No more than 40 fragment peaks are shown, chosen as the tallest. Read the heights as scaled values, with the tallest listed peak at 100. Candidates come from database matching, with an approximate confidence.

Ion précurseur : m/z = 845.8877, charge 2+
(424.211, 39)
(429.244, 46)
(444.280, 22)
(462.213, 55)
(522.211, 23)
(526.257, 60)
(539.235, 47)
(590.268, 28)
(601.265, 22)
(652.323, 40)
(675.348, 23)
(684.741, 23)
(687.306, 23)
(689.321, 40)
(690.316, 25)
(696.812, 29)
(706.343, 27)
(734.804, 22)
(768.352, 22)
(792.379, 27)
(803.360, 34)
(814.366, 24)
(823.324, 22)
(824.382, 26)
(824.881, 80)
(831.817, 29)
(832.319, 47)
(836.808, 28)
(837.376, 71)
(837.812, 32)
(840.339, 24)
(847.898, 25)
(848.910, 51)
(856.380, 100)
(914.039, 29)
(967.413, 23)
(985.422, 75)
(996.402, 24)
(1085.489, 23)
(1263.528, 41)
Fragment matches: 424.21 (y(3)), 429.24 (b(4)), 522.21 (y(4)-NH3), 526.26 (b(5)-NH3), 539.24 (y(4)), 652.32 (y(5)), 689.32 (b(6)-NH3), 706.34 (b(6)), 792.38 (y(7)-CH4SO), 837.38 (prec-NH3++), 856.38 (y(7)), 967.41 (y(8)-H2O), 985.42 (y(8))
Match: ASVK(+43.01)NYEGM(+15.99)IDNYK
Probability correct: 40%
Alternative assignments: none close

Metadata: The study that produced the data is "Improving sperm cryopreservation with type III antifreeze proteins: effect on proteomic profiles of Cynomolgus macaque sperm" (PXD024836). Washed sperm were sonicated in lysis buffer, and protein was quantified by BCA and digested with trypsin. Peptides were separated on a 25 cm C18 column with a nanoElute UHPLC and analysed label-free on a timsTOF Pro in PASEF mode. Experimental condition: organism: Macaca fascicularis; material: sperm. The enzyme used for digestion was trypsin. The measurements were made on timsTOF Pro.